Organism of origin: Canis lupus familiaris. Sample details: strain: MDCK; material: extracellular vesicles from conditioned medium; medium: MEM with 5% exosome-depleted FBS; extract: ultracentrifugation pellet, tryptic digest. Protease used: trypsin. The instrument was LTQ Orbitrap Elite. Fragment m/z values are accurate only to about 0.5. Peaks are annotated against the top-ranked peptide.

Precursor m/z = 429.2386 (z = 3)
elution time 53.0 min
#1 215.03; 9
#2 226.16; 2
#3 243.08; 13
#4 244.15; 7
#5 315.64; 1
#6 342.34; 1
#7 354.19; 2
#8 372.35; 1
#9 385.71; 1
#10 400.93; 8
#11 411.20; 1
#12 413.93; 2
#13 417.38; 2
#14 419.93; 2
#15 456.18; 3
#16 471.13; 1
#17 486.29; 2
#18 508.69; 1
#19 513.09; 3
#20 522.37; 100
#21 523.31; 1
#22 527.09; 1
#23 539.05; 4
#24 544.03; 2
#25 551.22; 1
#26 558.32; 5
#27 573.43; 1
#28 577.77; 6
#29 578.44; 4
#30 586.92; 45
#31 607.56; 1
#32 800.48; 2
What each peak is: {"522.37": "y(10)++", "586.92": "y(11)++", "243.08": "b(2)", "215.03": "a(2)", "400.93": "y(7)++", "577.77": "y(11)-H2O++", "486.29": "b(5)", "800.48": "y(7)"}
Best candidate: LEGADVSLKEPK
Confidence in the match: more likely than not, 80%
Neutral mass: 1284.694 Da